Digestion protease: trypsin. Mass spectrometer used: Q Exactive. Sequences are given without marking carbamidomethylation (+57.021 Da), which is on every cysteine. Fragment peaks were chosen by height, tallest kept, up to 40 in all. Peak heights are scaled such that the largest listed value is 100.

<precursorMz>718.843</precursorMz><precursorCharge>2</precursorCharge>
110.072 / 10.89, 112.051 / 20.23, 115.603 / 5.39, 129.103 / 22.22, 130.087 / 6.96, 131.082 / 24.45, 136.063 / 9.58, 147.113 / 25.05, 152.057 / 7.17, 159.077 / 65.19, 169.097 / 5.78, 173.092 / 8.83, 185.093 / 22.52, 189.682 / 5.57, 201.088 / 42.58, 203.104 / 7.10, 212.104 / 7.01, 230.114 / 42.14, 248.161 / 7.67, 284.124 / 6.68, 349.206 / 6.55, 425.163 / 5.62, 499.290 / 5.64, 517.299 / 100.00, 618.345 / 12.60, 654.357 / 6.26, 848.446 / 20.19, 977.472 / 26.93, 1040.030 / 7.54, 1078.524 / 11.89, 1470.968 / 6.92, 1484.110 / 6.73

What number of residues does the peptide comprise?
14 residues in total.

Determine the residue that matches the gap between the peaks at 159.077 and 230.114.
The gap comes to 71.037. The residue that fits is alanine (A), residue mass 71.037.

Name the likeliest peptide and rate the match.
SAAETEETTPATTK
How sure: 0.99
Runners-up: none

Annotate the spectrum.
{"y1-H2O": 129.103, "y1-NH3": 130.087, "a2": 131.082, "y1": 147.113, "b2": 159.077, "internal PA": 169.097, "internal AT": 173.092, "internal TT-H2O": 185.093, "internal AE": 201.088, "internal TT": 203.104, "b3-H2O": 212.104, "b3": 230.114, "y2": 248.161, "y3": 349.206, "y5-H2O": 499.290, "y5": 517.299, "y6": 618.345, "y8": 848.446, "y9": 977.472, "y10": 1078.524}